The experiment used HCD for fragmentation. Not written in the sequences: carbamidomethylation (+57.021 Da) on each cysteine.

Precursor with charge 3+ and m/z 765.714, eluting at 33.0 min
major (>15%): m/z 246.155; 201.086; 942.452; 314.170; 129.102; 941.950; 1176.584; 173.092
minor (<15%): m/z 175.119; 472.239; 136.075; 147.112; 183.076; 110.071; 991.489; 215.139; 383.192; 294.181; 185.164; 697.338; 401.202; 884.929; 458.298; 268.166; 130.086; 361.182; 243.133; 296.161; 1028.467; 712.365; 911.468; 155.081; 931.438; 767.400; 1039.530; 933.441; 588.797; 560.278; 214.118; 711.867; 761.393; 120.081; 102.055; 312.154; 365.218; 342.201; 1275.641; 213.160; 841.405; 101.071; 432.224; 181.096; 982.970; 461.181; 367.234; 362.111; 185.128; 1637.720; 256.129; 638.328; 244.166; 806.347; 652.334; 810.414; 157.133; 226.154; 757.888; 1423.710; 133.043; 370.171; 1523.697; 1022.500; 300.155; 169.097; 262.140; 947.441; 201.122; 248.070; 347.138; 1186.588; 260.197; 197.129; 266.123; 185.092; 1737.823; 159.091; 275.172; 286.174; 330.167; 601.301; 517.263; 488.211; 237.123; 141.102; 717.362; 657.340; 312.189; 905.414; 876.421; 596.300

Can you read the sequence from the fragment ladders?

The precursor at m/z 765.714 with charge 3+ has a neutral mass of 2294.120 Da.

y series | from C-terminus | start H2O + H+ (19.018):
y1 175.119: +156.101 = R
y2 246.155: +71.036 = A
y3 361.182: +115.027 = perhaps D
y4 432.224: +71.042 = A
y5 560.278: +128.054 = Q
y6 697.338: +137.060 = H
y7 810.414: +113.076 = L/I
y8 911.468: +101.054 = T
y9 1039.530: +128.062 = Q
y10 1176.584: +137.054 = H
y11 1275.641: +99.057 = V
Interval from the last y ion to the full peptide (MH+): 1019.49 = residues not identified by this step

With a proton (1.007) as the starting point, the b ladder from the N-terminus reads:
b2 201.086: +200.079 = tentatively A + E, order unknown
b3 314.170: +113.084 = L/I

Across the two ladders, b 314.170 to the complement of y 1275.641: 706.32 = residues not identified by this step

Putting the steps together: {200.079}L{706.32}VHQTLHQA{115.027}AR. This is not a full sequence. L stands for leucine or isoleucine, which have the same mass.

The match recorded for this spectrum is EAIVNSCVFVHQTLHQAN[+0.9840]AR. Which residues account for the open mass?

200.079 = EA (calculated 200.080)
706.32 = VNSC[+57.0215]VF (calculated 706.311)
115.027 = N[+0.9840] (calculated 115.027)
Whole peptide: calculated 2294.123 Da, measured 2294.120.

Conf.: almost certain, 99%
Fragment ions:
mz,ion
101.071,Imm-Q
102.055,a1
110.071,Imm-H
120.081,Imm-F
133.043,Imm-C(cam)
157.133,internal-AI-28
173.092,a2
175.119,y1
181.096,y3^2+
183.076,b2-18
185.128,internal-AI
185.164,internal-IV-28
197.129,internal-TL-18
201.086,b2
213.160,internal-IV
214.118,internal-VN
215.139,internal-TL
246.155,y2
248.070,internal-SC
266.123,internal-HQ
286.174,a3
296.161,b3-18
314.170,b3
347.138,internal-SCV
361.182,y3
362.111,internal-NSC
432.224,y4
461.181,internal-VNSC
560.278,y5
588.797,y10^2+
596.300,b6-18
638.328,y11^2+
697.338,y6
711.867,y12^2+
712.365,y12^2+ 13C
761.393,y13^2+
810.414,y7
841.405,y14^2+
876.421,y15-17^2+
884.929,y15^2+
911.468,y8
933.441,y16-17^2+
941.950,y16^2+
942.452,y16^2+ 13C
982.970,y17-17^2+
991.489,y17^2+
1022.500,y9-17
1039.530,y9
1176.584,y10
1275.641,y11